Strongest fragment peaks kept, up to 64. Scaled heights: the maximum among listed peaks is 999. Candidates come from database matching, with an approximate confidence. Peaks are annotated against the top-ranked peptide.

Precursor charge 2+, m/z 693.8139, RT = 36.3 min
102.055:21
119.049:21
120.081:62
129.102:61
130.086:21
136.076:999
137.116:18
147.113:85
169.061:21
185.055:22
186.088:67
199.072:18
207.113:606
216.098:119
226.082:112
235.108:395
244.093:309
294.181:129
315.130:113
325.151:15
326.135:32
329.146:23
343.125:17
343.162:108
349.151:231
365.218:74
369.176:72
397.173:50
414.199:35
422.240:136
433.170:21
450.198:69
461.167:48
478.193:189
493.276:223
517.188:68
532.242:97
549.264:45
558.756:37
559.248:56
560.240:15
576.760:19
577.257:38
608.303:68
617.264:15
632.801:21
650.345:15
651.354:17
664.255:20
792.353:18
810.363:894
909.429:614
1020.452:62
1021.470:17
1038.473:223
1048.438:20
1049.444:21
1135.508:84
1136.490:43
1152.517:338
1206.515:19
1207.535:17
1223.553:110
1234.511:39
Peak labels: 147.113 is y1+ +K, 294.181 is y2+ +F, 365.218 is y3+ +A, 422.240 is y4+ +G, 493.276 is y5+ +A, 608.303 is y6+ +D, 810.363 is y8+ +N(deam)S, 909.429 is y9+ +V, 1038.473 is y10+ +E, 1152.517 is y11+ +N, 576.760 is y11++, 1223.553 is y12+ +A, 235.108 is b2+ +YA, 349.151 is b3+ +N, 478.193 is b4+ +E, 577.257 is b5+ +V, 129.102 is y1-H2O+, 130.086 is y1-NH3+, 792.353 is y8-H2O+, 397.173 is y8-NH3++, 461.167 is b4-NH3+, 559.248 is b5-H2O+, 560.240 is b5-NH3+, 207.113 is a2+, 450.198 is a4+, 549.264 is a5+, 186.088 is internal AN, 216.098 is internal NE-CO, 226.082 is internal NE-H2O, 244.093 is internal NE, 315.130 is internal ANE, 325.151 is internal NEV-H2O, 343.162 is internal NEV, 414.199 is internal ANEV, 102.055 is immonium E, 120.081 is immonium F, 136.076 is immonium Y
First choice: YANEVN(deam)SDAGAFK
Confidence: secure
Runners-up: n/a
Modifications: deamidation on N6
Chemical formula: C60H87N15O23
Calculated monoisotopic mass: 1385.6099 Da
Precursor error: +2.4 ppm
Intensity explained: 88%
Protein's organism: Homo sapiens

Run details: The specimen is from Homo sapiens. Sample conditions: extract: whole proteome; method: triplex SILAC (light/medium/heavy), basic reversed-phase fractionation, Q Exactive; silac mix: light DMSO, medium lenalidomide 1 uM, heavy lenalidomide 10 uM; fraction: 09. Protease for the digest: trypsin. Ion dissociation was performed by HCD.